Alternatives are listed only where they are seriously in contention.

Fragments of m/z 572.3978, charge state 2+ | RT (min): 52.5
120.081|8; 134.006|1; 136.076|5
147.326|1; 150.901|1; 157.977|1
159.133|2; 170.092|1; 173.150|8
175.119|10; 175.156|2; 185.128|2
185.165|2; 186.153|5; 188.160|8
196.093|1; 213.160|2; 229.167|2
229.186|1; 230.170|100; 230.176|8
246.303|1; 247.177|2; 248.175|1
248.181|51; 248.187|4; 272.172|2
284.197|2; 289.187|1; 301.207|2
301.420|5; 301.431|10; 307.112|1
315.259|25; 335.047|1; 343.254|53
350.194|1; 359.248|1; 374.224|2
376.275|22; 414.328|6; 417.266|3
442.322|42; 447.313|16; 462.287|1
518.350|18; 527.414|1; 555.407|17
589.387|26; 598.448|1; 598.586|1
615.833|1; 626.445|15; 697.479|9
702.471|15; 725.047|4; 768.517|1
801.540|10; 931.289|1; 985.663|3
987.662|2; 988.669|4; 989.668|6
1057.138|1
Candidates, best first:
  (+229.16)-LVIAAAK(+229.16) (confidence 90%)
  (+229.16)-IVIAAAK(+229.16) (confidence 5%)
Mass alone cannot separate the I and L versions.
Modifications: a TMT 6/10/11-plex tag on the N-terminus and a TMT 6/10/11-plex tag on K7
Elemental formula: C48[13C]8H100N10[15N]2O12
Monoisotopic mass: 1142.7793 Da
Precursor mass error: +1.5 ppm
Share of listed intensity explained: 68%
Cleavages seen: 6 of 6
Neutral mass: 1142.781 Da
Order not fixed by the main ion series: none
Fragment ions (first sequence): y1 +K(+229.16) 376.275 | y2 +A 447.313 | y3 +A 518.350 | y4 +A 589.387 | y5 +I 702.471 | y6 +V 801.540 | b1 +(+229.16)-L 343.254 | b2 +V 442.322 | b3 +I 555.407 | b4 +A 626.445 | b5 +A 697.479 | b6 +A 768.517 | y1-NH3 359.248 | a1 315.259 | a2 414.328 | a3 527.414 | a4 598.448 | int(IA) 185.128 | int(VI-CO) 185.165 | int(VI) 213.160 | int(VIA) 284.197 | cleaved tag 230.170

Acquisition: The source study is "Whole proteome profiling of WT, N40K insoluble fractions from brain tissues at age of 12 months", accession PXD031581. Source species: Mus musculus. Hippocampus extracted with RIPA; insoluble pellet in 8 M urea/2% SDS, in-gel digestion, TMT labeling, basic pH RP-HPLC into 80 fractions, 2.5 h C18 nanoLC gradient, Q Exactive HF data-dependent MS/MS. The sample: run type: fraction series; material: hippocampus; time: 12 months of age; extract: RIPA-insoluble fraction (8 M urea, 2% SDS); tmt mix: wild type and N40K transgenic; fraction: 33. The protein sample was treated with trypsin for digestion. Which instrument and fragmentation? Q Exactive HF and HCD.